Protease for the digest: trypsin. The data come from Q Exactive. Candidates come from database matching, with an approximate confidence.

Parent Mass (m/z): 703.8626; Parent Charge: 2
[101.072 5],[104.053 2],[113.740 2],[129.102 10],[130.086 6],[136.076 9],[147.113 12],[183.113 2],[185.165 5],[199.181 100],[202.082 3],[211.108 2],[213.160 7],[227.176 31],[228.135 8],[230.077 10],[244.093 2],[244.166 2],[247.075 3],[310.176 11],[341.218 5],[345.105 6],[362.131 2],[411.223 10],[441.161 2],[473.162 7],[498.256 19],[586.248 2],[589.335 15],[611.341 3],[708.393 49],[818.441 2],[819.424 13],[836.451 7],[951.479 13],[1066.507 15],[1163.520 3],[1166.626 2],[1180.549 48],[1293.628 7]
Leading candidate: ILNDDQPLSTYK
Conf.: 99%
Runners-up: nothing close
Formula: C62H99N15O22
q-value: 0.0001
Order taken from the database: none
Labelled peaks: Imm-Q 101.072 | y(1)-H2O 129.102 | y(1)-NH3 130.086 | Imm-Y 136.076 | y(1) 147.113 | a(2) 199.181 | ND-CO internal 202.082 | b(2) 227.176 | LN internal 228.135 | ND internal 230.077 | DQ internal 244.093 | y(2) 310.176 | b(3) 341.218 | NDD internal 345.105 | y(3) 411.223 | NDDQ internal 473.162 | y(4) 498.256 | y(5) 611.341 | y(6) 708.393 | y(7)-H2O 818.441 | y(7)-NH3 819.424 | y(7) 836.451 | y(8) 951.479 | y(9) 1066.507 | y(10)-NH3 1163.520 | y(10) 1180.549 | y(11) 1293.628